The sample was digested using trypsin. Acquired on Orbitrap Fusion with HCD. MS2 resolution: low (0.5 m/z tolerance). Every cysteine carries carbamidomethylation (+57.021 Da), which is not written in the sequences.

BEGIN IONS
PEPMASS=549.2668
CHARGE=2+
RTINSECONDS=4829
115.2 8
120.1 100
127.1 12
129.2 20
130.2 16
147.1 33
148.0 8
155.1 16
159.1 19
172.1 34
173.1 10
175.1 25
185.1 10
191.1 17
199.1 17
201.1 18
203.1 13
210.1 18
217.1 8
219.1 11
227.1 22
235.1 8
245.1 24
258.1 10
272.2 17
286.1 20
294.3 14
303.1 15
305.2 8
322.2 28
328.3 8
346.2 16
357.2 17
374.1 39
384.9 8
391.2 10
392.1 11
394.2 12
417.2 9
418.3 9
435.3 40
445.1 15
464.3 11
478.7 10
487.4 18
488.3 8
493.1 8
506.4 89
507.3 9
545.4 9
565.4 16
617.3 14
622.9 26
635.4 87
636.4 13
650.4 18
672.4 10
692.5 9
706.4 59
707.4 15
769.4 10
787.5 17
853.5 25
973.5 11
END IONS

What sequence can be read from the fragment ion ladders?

The neutral mass is 1096.519 Da for the 2+ precursor at m/z 549.2668.

In the y series, reading runs from the C-terminus and begins at water plus a proton (19.018):
y1 175.1: +156.1 = R
y2 322.2: +147.1 = F
y3 435.3: +113.1 = L/I
y4 506.4: +71.1 = A
y5 635.4: +129.0 = E
y6 706.4: +71.0 = A
y7 853.5: +147.1 = F
The gap from the last y ion to the whole peptide (MH+) is 244.0, which corresponds to a gap, perhaps D + E, or F + P, or L/I + M, or M(+15.99) + P

From a start of one proton (1.007), the b ions read from the N-terminal end:
b2 245.1: +244.1 = a gap, perhaps D + E, or F + P, or L/I + M, or M(+15.99) + P
b3 392.1: +147.0 = F

Combined: <gap 244.1>FAEALFR. These steps give only the mass of each gap. I and L are not distinguished.

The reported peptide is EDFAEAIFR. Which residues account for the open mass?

- ED: calculated 244.070, observed 244.1
The whole peptide comes to 1096.519 Da, against 1096.519 measured.

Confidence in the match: 0.99
Interpreted peaks: 120.1 imm F | 175.1 y1 | 217.1 a2 | 227.1 b2-H2O | 245.1 b2 | 305.2 y2-NH3 | 322.2 y2 | 374.1 b3-H2O | 392.1 b3 | 435.3 y3 | 445.1 b4-H2O | 506.4 y4 | 507.3 y4 13C | 635.4 y5 | 636.4 y5 13C | 706.4 y6 | 707.4 y6 13C | 853.5 y7